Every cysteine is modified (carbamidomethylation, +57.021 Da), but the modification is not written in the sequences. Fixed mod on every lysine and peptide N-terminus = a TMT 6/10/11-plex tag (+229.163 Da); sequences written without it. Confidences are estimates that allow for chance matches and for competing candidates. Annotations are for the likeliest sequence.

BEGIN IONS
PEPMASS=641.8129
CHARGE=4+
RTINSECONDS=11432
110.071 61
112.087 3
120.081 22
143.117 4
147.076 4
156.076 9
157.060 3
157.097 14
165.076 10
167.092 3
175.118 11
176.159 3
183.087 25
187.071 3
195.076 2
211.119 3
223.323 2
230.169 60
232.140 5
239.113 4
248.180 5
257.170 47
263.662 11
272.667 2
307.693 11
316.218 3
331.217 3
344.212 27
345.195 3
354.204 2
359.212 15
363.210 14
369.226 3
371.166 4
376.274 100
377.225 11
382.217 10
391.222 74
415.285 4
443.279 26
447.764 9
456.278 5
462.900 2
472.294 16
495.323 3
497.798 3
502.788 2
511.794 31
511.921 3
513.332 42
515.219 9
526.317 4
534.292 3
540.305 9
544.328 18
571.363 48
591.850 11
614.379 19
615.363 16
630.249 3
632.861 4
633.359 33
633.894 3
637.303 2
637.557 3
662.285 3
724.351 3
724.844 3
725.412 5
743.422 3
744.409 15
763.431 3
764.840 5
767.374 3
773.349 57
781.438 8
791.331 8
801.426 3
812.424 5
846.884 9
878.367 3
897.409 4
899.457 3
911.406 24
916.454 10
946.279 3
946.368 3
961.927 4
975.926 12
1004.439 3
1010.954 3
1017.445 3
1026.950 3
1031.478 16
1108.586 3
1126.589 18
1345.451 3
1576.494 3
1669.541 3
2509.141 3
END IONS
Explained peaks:
y1+ +K 376.274
y2+ +H 513.332
y2++ 257.170
y3+ +T 614.379
y3++ 307.693
y4+ +E 743.422
y10++ 767.374
y10+++ 511.921
y15++ 1010.954
b1+ +N 344.212
b2+ +V 443.279
b3+ +T 544.328
b4+ +A 615.363
b5+ +E 744.409
b6+ +G 801.426
b7+ +D 916.454
b8+ +D 1031.478
b12++ 773.349
b13++ +F 846.884
b14++ +E 911.406
b15++ +E 975.926
y2-H2O+ 495.323
y4-H2O+ 725.412
y4-H2O++ 363.210
b3-H2O+ 526.317
b12-NH3++ 764.840
b16-H2O++ 1017.445
a1+ 316.218
a2+ 415.285
p-H2O++++ 637.303
p-NH3++++ 637.557
internal EG 187.071
internal TH-CO 211.119
internal TH 239.113
internal DERN 515.219
Imm-H 110.071
Imm-R-NH3 112.087
Imm-F 120.081
whole tag 230.169
Best hit: NVTAEGDDERNDFEETHK
Match probability: 99%
Modifications: only the fixed ones
Elemental formula: C101[13C]8H168N28[15N]2O41
Explained intensity: 57%
Source protein: PAS domain-containing protein (CHLRE_10g429750v5, A0A2K3D9S2)
Precursor neutral mass: 2563.222 Da
Residues the ladder does not order: E9-D12

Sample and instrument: In terms of species, the sample is from Chlamydomonas reinhardtii. Sample conditions: method: TMT 6-plex, Q Exactive Plus. Digest: trypsin. Peptide fragmentation: HCD.